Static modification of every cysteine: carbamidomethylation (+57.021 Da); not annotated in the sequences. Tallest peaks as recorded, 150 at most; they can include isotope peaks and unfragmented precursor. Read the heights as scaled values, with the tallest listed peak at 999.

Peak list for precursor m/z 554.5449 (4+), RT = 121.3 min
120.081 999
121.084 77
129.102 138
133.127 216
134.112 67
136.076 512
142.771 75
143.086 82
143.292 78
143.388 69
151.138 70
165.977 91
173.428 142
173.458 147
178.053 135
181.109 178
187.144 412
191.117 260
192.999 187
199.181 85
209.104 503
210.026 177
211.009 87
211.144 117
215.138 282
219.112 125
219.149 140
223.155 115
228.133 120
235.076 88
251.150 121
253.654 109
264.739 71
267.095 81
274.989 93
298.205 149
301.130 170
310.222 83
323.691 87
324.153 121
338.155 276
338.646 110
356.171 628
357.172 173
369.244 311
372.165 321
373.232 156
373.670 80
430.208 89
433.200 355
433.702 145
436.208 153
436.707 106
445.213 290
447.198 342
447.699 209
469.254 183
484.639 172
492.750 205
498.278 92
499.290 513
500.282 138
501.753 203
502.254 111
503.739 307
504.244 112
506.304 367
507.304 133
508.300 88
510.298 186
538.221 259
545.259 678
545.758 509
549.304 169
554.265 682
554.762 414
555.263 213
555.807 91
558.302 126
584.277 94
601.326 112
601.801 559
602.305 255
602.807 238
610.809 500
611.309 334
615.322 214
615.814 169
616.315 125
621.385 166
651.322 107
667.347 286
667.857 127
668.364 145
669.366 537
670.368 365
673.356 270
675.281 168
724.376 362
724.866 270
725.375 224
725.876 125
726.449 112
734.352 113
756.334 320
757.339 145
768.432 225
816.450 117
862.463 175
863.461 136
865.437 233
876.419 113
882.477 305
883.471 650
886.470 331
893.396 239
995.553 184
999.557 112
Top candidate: FAHIDGDHLTLLNVYHAFK[Label:2H(4)] (secure)
Modified residues: a SILAC label on K19
Formula: C104H147[2H]4N27O27
Calculated mass: 2214.1524 Da
Precursor mass error: -0.9 ppm
Matched intensity: 56%
Cleavages seen: 15 of 18
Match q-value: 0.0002
From protein: ATP-dependent RNA helicase DHX15 (DHX15, O43143)
Location: 617-635
Residues whose order the peaks leave open: F1-A2, G6-D7, T10-L11
Annotated peaks: 120.081 -> imm. F | 121.084 -> imm. F isotope | 133.127 -> y1-H2O | 134.112 -> y1-NH3 | 136.076 -> imm. Y | 151.138 -> y1 | 181.109 -> AH-CO internal | 187.144 -> LT-CO internal | 191.117 -> a2 | 209.104 -> AH internal | 215.138 -> LT internal | 219.112 -> b2 | 223.155 -> HI-CO internal | 228.133 -> LN internal | 251.150 -> HI internal | 253.654 -> y4++ | 298.205 -> y2 | 301.130 -> YH internal | 338.155 -> b3-H2O | 356.171 -> b3 | 357.172 -> b3 isotope | 369.244 -> y3 | 372.165 -> YHA internal | 447.198 -> b8++ | 447.699 -> b8++ isotope | 469.254 -> b4 | 498.278 -> y8++ | 503.739 -> b9++ | 504.244 -> b9++ isotope | 506.304 -> y4 | 507.304 -> y4 isotope | 545.259 -> b10-H2O++ | 545.758 -> b10-H2O++ isotope | 584.277 -> b5 | 601.801 -> b11-H2O++ | 602.305 -> b11-H2O++ isotope | 602.807 -> b11-H2O++ 2nd isotope | 610.809 -> b11++ | 611.309 -> b11++ isotope | 667.347 -> b12++ | 669.366 -> y5 | 670.368 -> y5 isotope | 724.376 -> b13++ | 756.334 -> b7 | 757.339 -> b7 isotope | 768.432 -> y6 | 816.450 -> y14++ | 865.437 -> y7-NH3 | 882.477 -> y7 | 893.396 -> b8 | 995.553 -> y8

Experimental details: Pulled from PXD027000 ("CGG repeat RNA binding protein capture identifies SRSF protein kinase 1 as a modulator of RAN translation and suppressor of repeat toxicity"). The sample originates from Homo sapiens. The study captures proteins bound to CGG repeat RNA inside cells to find regulators of repeat-associated non-AUG (RAN) translation in FXTAS. HEK293T cells were SILAC-labelled, with light cells expressing a PP7-tagged AUG-nLuc control RNA, medium cells a CGG100 repeat RNA and heavy cells a GGGGCC70 repeat RNA. Tagged RNAs were pulled down via FLAG-tagged PP7 coat protein under basal conditions or after thapsigargin-induced stress, in two independent experiments. Experimental condition: strain: HEK293T; material: cells; extract: FLAG pull-down of PP7-tagged RNA. Proteins were digested with trypsin. Instrument = Orbitrap Fusion; fragmentation = HCD.